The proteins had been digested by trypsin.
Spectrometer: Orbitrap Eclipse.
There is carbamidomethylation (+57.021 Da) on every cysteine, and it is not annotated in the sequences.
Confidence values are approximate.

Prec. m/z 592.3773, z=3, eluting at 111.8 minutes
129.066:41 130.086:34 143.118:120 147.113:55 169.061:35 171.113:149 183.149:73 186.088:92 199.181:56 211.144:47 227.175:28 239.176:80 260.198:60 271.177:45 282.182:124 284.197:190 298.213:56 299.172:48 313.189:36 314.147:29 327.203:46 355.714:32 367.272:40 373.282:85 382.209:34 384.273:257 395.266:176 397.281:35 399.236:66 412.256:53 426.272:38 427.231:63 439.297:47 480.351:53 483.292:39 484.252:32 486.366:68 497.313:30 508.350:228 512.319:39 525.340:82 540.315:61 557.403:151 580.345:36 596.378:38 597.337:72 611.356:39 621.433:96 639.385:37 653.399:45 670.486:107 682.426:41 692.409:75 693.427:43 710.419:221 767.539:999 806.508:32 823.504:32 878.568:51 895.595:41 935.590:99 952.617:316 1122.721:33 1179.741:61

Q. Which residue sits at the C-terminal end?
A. Lysine, K.

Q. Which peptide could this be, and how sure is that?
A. VALLGAAGGIGQPLALLIK
How sure: very strong, 99%

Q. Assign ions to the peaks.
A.
* 129.066 = internal-GA
* 130.086 = y1-NH3
* 143.118 = a2
* 147.113 = y1
* 171.113 = b2
* 183.149 = internal-PL-CO
* 186.088 = internal-GQ
* 199.181 = internal-LL-CO
* 211.144 = internal-PL
* 227.175 = internal-LL
* 260.198 = y2
* 282.182 = internal-PLA
* 284.197 = b3
* 298.213 = internal-ALL
* 299.172 = internal-IGQ
* 313.189 = internal-LGAA
* 373.282 = y3
* 384.273 = y7^2+
* 395.266 = internal-PLAL
* 397.281 = b4
* 486.366 = y4
* 508.350 = internal-PLALL
* 525.340 = b6
* 557.403 = y5
* 596.378 = b7
* 621.433 = internal-PLALLI
* 653.399 = b8
* 670.486 = y6
* 682.426 = a9
* 692.409 = b9-H2O
* 710.419 = b9
* 767.539 = y7
* 823.504 = b10
* 878.568 = y8-NH3
* 895.595 = y8
* 935.590 = y9-NH3
* 952.617 = y9
* 1122.721 = y11
* 1179.741 = y12

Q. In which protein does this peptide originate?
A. malate dehydrogenase (nemdh, O81609, Pisum sativum), residues 82 to 100 (other genes whose proteins hold it: 1).

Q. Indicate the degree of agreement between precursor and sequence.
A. A theoretical m/z of 592.3766 puts the error at +1.1 ppm.

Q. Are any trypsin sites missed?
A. There are none.